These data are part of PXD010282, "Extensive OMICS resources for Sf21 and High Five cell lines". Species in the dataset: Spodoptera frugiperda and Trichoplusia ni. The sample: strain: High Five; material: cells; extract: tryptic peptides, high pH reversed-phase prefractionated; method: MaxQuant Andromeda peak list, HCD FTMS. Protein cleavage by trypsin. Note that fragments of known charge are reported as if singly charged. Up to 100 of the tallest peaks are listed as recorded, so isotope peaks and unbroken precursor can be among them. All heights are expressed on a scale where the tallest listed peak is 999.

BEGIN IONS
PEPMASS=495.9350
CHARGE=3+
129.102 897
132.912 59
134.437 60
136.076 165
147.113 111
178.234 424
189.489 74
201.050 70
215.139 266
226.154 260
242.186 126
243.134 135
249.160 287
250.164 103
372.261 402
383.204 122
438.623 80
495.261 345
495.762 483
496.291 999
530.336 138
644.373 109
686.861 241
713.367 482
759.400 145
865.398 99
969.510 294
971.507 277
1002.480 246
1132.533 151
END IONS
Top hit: IKLEDGADNGTPKK [99%]
Mods: none; Mass error: -0.2 ppm; Order not fixed by the main ion series: L3-E4, D5-A7, G10-T11, P12-K13
Fragment ions:
- y_1-H2O, 129.102
- y_1, 147.113
- b_2, 242.186
- y_3, 372.261
- y_5, 530.336
- y_6, 644.373
- y_13(2+), 686.861
- y_7, 759.400
- y_10, 1002.480